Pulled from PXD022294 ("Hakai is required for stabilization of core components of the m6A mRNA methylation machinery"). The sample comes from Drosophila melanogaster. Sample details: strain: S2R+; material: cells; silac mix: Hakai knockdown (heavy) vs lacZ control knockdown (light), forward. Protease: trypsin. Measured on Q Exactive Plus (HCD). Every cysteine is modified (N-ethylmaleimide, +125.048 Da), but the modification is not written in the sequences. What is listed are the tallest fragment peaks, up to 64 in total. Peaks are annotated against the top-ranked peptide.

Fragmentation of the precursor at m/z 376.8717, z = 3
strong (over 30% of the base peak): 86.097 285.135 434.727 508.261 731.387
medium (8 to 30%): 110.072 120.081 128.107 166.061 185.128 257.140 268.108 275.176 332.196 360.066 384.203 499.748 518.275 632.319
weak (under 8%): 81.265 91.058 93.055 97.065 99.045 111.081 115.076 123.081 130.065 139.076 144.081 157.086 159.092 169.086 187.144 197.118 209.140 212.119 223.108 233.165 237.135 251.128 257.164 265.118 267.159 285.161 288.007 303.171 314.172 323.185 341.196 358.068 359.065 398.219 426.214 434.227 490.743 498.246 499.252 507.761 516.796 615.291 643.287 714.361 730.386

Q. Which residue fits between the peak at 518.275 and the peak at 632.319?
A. Measured gap 114.044 versus residue mass 114.043: a match to asparagine (N).

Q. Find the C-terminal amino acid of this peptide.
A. Arginine [R].

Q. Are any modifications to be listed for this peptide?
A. Yep: a heavy SILAC label on R8.

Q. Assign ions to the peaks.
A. 185.128 is y(1), 332.196 is y(2), 518.275 is y(3), 632.319 is y(4), 731.387 is y(5), 434.727 is y(6) 2+, 508.261 is y(7) 2+, 398.219 is b(3), 251.128 is y(3)-NH3 2+, 615.291 is y(4)-NH3, 714.361 is y(5)-NH3, 426.214 is y(6)-NH3 2+, 499.748 is y(7)-NH3 2+, 233.165 is a(2), 209.140 is HV-CO internal, 237.135 is HV internal, 257.140 is FH-CO internal, 285.135 is FH internal, 384.203 is FHV internal, 498.246 is FHVN internal, 86.097 is imm. L/I, 110.072 is imm. H, 120.081 is imm. F, 159.092 is imm. W

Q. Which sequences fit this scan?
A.
1. IFHVNWFR[Label:13C(6)15N(4)] [99%]

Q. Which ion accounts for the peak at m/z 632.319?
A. Peak at m/z 632.319, assigned y(4): the last 4 residues (NWFR), charge 1+.

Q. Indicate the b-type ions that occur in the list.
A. b3.

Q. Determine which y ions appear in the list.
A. y1, y2, y3, y4, y5, y6 and y7.

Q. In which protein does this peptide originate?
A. Phosphoenolpyruvate carboxykinase [GTP] (Pepck1, P20007), residues 535 to 542; the same sequence is also encoded elsewhere (other genes: 2).